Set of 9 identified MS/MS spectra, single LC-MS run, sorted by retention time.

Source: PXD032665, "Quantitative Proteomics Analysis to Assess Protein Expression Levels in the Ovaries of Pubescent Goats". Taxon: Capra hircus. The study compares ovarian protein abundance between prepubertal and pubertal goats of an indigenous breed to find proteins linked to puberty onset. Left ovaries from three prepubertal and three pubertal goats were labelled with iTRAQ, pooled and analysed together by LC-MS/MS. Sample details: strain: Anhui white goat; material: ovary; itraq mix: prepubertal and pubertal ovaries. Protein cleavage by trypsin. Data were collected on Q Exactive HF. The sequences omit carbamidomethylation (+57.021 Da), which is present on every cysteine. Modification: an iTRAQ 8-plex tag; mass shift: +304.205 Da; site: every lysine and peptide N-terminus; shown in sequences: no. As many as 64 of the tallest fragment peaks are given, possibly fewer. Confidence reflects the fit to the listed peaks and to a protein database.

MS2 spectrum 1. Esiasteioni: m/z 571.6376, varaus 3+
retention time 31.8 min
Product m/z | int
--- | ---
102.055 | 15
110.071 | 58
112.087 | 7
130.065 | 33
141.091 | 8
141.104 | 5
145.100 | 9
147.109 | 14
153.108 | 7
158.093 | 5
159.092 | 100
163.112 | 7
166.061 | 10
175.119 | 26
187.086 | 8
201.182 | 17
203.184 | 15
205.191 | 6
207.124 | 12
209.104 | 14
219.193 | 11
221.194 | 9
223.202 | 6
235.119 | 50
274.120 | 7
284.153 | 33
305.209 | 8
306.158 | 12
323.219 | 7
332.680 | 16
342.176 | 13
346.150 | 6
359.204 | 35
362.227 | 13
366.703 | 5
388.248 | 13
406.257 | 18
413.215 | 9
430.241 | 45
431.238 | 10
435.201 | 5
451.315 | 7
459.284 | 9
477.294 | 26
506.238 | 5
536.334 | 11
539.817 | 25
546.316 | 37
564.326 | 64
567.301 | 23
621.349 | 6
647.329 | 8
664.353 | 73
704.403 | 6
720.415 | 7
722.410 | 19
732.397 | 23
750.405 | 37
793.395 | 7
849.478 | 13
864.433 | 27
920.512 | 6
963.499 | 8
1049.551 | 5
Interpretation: TASWVAEPHAPSR [firm]
Intensity explained: 76%; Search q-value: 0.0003; Order not shown by the fragments: P11-S12
Fragment annotation:
159.09  imm(W)
664.35  y6
564.33  b3
110.07  imm(H)
235.12  internal PH
430.24  y4
750.41  b4
546.32  b3-H2O
359.20  y3
284.15  y5^2+
864.43  y8
477.29  b2
175.12  y1
732.40  b4-H2O
567.30  y5
722.41  a4
406.26  b1
332.68  y6^2+
102.06  imm(E)
209.10  internal HA
342.18  y3-NH3
849.48  b5
306.16  internal PHA
207.12  internal PH-CO
536.33  a3
413.22  y4-NH3
459.28  b2-H2O
963.50  y9
647.33  y6-NH3
112.09  imm(R-NH3)
793.40  y7
274.12  internal SW
920.51  b6
158.09  y1-NH3
435.20  internal AEPH
1049.55  b7

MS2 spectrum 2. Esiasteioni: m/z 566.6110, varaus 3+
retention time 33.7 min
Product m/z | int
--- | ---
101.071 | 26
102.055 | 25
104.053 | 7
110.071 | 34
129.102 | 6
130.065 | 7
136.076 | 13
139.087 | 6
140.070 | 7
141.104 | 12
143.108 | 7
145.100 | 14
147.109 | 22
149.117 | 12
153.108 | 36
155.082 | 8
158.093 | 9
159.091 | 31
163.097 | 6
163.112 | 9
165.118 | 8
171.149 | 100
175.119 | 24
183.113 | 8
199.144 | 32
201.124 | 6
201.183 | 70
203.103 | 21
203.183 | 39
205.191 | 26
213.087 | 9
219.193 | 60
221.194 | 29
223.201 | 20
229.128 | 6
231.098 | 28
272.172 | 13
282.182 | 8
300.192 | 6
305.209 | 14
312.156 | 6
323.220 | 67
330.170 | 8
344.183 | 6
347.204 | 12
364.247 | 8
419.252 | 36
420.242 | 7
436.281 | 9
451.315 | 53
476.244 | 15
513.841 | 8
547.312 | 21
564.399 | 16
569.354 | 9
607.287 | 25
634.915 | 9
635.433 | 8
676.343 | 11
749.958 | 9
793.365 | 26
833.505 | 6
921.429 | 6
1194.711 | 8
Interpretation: NQETQWMETAR [firm]
Intensity explained: 22%; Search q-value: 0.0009; Order not shown by the fragments: E3-T4, T9-A10
Fragment annotation:
419.25  b1
159.09  imm(W)
101.07  imm(Q)
793.37  y6
607.29  y5
102.06  imm(E)
175.12  y1
547.31  b2
476.24  y4
347.20  y3
158.09  y1-NH3
104.05  imm(M)
921.43  y7
229.13  y2-NH3

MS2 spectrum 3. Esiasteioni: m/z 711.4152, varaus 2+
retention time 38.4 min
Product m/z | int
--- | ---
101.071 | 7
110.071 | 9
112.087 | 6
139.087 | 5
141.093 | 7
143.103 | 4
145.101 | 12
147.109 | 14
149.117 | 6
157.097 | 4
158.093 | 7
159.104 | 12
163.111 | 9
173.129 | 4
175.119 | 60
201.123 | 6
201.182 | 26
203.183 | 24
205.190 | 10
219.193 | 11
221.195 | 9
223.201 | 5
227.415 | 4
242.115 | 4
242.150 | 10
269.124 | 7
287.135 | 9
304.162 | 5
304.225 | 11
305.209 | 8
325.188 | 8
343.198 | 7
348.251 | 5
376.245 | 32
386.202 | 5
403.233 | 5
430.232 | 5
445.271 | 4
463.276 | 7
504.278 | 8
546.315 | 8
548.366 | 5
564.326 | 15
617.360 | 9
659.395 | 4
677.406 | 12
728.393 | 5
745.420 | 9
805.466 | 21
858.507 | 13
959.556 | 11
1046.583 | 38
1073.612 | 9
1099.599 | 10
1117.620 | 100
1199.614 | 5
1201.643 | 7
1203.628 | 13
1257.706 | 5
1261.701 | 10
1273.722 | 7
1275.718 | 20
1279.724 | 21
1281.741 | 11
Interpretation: ASTLQLTVER [firm]
Intensity explained: 42%; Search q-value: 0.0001; Order not shown by the fragments: none
Fragment annotation:
175.12  y1
1046.58  y9
376.25  b1
805.47  b5
564.33  b3
858.51  y7
677.41  b4
959.56  y8
745.42  y6
287.14  y2-NH3
617.36  y5
504.28  y4
546.32  b3-H2O
325.19  internal TLQ-H2O
463.28  b2
158.09  y1-NH3
343.20  internal TLQ
101.07  imm(Q)
112.09  imm(R-NH3)
304.16  y2
728.39  y6-NH3
403.23  y3
386.20  y3-NH3
348.25  a1
430.23  internal STLQ
659.40  b4-H2O
445.27  b2-H2O

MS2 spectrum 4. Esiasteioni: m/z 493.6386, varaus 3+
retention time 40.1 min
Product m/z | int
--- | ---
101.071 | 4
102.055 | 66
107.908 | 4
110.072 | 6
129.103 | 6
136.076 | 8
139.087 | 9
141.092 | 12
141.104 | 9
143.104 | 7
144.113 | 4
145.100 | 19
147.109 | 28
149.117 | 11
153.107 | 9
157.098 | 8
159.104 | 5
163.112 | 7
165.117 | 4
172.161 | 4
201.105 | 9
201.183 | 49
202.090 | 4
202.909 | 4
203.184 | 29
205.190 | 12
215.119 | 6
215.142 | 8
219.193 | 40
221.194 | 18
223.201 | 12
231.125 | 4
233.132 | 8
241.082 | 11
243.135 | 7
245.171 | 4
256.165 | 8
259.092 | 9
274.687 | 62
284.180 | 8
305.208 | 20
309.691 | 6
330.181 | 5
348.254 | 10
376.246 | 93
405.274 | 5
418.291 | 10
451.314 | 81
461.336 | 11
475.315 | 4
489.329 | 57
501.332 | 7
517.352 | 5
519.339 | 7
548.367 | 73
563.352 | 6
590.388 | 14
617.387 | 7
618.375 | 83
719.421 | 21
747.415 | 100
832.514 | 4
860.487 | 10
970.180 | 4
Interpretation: ALEELAPK [firm]
Intensity explained: 59%; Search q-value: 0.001; Order not shown by the fragments: none
Fragment annotation:
747.42  b4
376.25  b1
618.38  b3
451.31  y1
548.37  y2
102.06  imm(E)
274.69  y2^2+
489.33  b2
719.42  a4
305.21  tag ion
461.34  a2
241.08  internal EE-H2O
348.25  a1
860.49  b5
259.09  internal EE

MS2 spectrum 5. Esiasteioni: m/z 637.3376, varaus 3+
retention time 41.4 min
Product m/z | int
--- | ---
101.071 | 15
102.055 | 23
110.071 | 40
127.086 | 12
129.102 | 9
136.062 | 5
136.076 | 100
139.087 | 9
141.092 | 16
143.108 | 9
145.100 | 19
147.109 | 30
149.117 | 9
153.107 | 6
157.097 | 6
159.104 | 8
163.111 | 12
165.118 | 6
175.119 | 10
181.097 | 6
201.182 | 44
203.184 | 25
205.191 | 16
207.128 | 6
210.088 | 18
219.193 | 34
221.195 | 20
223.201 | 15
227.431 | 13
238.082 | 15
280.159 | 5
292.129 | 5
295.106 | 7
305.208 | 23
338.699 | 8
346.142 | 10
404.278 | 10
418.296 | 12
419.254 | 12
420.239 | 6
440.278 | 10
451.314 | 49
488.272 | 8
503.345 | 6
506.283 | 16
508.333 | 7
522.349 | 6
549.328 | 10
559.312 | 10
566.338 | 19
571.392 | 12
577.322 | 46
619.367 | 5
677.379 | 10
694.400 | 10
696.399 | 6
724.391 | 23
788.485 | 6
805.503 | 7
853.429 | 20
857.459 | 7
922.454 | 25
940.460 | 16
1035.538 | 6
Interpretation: NSAFESLYQDK [firm]
Intensity explained: 46%; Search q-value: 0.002; From protein: U5 small nuclear ribonucleoprotein 200 kDa helicase (SNRNP200, A0A452FFG2); Order not shown by the fragments: none
Fragment annotation:
136.08  imm(Y)
451.31  y1
577.32  b3
922.45  b6-H2O
102.06  imm(E)
724.39  b4
305.21  tag ion
853.43  b5
566.34  y2
506.28  b2
940.46  b6
101.07  imm(Q)
419.25  b1
677.38  y3-NH3
559.31  b3-H2O
694.40  y3
549.33  a3
338.70  y3-H2O^2+
488.27  b2-H2O
857.46  y4
1035.54  b7-H2O
292.13  internal YQ

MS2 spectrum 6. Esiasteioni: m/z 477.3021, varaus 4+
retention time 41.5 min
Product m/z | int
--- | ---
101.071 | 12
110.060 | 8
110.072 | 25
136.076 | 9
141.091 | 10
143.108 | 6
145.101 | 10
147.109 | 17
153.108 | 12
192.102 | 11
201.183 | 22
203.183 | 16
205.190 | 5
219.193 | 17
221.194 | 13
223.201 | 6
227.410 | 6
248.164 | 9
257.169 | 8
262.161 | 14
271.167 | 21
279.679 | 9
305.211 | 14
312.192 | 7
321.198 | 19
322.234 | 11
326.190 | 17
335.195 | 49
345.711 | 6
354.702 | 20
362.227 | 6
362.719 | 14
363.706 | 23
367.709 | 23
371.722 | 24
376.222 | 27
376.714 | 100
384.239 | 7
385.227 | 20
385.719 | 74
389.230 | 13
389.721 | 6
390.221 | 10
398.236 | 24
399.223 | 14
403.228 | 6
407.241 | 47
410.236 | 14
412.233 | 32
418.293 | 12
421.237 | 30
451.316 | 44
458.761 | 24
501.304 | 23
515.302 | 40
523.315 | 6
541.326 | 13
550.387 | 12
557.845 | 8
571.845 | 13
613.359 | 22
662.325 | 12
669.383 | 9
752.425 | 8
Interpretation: TQREPLLTLVK [good]
Intensity explained: 17%; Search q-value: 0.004; From protein: 26S proteasome non-ATPase regulatory subunit 2 (PSMD2, A0A8C2PKU2); Order not shown by the fragments: T1-R3, T8-L9
Fragment annotation:
451.32  y1
515.30  b6^2+
458.76  b5^2+
613.36  b8-H2O^2+
305.21  tag ion
410.24  b4^2+
571.85  b7^2+
101.07  imm(Q)
550.39  y2
345.71  b3^2+

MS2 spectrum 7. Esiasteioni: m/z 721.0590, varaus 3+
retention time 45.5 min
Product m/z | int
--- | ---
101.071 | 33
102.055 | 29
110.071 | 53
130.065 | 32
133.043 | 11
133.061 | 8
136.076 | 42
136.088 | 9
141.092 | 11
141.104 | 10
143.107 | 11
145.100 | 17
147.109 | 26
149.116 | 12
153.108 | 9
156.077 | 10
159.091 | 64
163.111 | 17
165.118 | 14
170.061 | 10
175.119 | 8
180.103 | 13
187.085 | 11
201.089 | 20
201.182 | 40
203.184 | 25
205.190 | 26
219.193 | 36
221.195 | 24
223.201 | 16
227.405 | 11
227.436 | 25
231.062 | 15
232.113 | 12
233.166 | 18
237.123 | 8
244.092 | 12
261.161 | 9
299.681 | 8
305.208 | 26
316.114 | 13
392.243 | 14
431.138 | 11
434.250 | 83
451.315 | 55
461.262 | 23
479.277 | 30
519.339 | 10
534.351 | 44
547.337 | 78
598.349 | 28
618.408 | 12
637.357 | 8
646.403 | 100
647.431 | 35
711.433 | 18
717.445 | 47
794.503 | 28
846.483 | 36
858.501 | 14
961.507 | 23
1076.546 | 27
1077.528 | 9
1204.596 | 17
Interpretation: EIVAEDDQVFLM(+15.99)K [firm]
Intensity explained: 50%; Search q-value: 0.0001; Order not shown by the fragments: none
Fragment annotation:
646.40  b3
434.25  b1
547.34  b2
451.32  y1
717.45  b4
534.35  y2-CH4SO
846.48  b5
647.43  y3-CH4SO
101.07  imm(Q)
102.06  imm(E)
794.50  y4-CH4SO
598.35  y2
1076.55  b7
305.21  tag ion
961.51  b6
711.43  y3
1204.60  b8
858.50  y4
316.11  internal AED
618.41  a3
431.14  internal AEDD
519.34  a2
299.68  y2^2+

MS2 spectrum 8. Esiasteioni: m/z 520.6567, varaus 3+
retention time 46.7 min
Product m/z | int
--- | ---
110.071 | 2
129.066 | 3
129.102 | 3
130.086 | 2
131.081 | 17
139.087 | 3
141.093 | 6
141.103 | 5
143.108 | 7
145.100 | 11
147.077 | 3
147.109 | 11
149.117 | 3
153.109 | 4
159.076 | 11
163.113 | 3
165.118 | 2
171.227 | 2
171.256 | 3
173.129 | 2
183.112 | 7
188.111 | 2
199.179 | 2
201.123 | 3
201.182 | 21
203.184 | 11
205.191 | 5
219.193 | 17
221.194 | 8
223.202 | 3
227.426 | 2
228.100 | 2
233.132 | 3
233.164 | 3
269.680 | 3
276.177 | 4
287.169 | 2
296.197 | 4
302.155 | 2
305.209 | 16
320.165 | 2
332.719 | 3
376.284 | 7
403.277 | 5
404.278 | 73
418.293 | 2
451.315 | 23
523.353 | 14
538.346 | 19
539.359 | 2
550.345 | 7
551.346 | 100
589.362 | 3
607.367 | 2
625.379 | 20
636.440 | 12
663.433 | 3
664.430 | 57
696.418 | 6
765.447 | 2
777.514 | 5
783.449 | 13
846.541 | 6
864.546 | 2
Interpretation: VFLISASSK [firm]
Intensity explained: 69%; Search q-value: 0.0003; From protein: Ran-binding protein 3 (RANBP3, A0A8C2PGY0); Order not shown by the fragments: none
Fragment annotation:
551.35  b2
404.28  b1
664.43  b3
451.32  y1
625.38  y3
538.35  y2
131.08  internal SA-CO
305.21  tag ion
523.35  a2
783.45  y5
636.44  a3
159.08  internal SA
376.28  a1
183.11  internal IS-H2O
696.42  y4
846.54  b5-H2O
777.51  b4
201.12  internal IS
269.68  y2^2+
607.37  y3-H2O
173.13  internal IS-CO
765.45  y5-H2O
864.55  b5

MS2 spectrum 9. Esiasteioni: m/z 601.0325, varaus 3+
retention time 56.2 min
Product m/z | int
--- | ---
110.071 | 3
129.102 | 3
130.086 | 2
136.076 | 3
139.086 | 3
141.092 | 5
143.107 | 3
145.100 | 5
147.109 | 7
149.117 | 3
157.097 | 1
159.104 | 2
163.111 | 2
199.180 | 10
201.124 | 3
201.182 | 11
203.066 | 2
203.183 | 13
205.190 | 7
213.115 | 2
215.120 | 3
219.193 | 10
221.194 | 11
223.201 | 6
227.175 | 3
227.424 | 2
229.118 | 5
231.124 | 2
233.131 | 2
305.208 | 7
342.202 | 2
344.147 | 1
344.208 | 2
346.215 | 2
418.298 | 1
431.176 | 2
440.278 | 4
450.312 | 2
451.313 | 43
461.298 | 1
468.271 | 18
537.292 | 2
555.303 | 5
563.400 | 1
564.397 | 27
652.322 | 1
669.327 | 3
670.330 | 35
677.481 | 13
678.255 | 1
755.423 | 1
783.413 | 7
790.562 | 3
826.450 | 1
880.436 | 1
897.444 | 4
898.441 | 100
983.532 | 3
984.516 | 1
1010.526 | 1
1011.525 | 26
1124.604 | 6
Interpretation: YSDIDIILLK [firm]
Intensity explained: 70%; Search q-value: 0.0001; Order not shown by the fragments: none
Fragment annotation:
898.44  b5
451.31  y1
670.33  b3
564.40  y2
1011.53  b6
468.27  b1
677.48  y3
199.18  internal II-CO
305.21  tag ion
783.41  b4
1124.60  b7
229.12  internal DI
555.30  b2
440.28  a1
227.18  internal II
790.56  y4
136.08  imm(Y)
983.53  a6
537.29  b2-H2O
203.07  internal SD
431.18  internal SDID
652.32  b3-H2O
880.44  b5-H2O